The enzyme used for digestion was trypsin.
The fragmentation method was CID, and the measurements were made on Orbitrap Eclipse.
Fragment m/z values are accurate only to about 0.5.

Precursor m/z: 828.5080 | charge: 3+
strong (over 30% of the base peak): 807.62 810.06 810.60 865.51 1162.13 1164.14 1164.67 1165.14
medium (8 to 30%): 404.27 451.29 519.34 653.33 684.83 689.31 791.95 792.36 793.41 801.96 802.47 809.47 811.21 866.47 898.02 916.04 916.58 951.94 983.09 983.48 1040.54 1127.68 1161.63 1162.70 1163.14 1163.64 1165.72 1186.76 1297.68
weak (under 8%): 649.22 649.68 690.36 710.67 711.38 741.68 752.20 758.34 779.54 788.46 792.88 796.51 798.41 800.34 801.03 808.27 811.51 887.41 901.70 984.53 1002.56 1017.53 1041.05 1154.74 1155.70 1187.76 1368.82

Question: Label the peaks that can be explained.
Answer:
m/z 404.27: b_1
m/z 451.29: y_1
m/z 519.34: b_2
m/z 653.33: y_3
m/z 684.83: y_7²⁺
m/z 689.31: b_4
m/z 690.36: b_4 13C
m/z 741.68: y_8²⁺
m/z 791.95: y_9²⁺
m/z 801.03: b_10-H2O²⁺
m/z 802.47: b_5
m/z 810.06: b_10²⁺
m/z 865.51: y_5
m/z 866.47: y_5 13C
m/z 898.02: y_11²⁺
m/z 916.04: b_12²⁺
m/z 951.94: b_13²⁺
m/z 983.09: y_13²⁺
m/z 1002.56: b_7
m/z 1040.54: y_14²⁺
m/z 1186.76: b_9
m/z 1187.76: b_9 13C
m/z 1297.68: y_6
m/z 1368.82: y_7

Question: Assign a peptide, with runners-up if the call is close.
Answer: [TMTpro]-VDGIIVTLAK[TMTpro]PDAMK[TMTpro], 90%; or [TMTpro]-VDGLIVTLAK[TMTpro]PDAMK[TMTpro], 5%

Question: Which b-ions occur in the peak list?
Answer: b1, b2, b4, b5, b7, b9, b10, b12 and b13.

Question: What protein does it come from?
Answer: Inositol transport system sugar-binding protein (KY5_6626, A0A291QJK5), residues 110 to 124 (other genes whose proteins hold it: 1).

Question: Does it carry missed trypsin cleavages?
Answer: There are none.

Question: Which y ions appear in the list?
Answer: y1, y3, y5, y6, y7, y8, y9, y11, y13 and y14.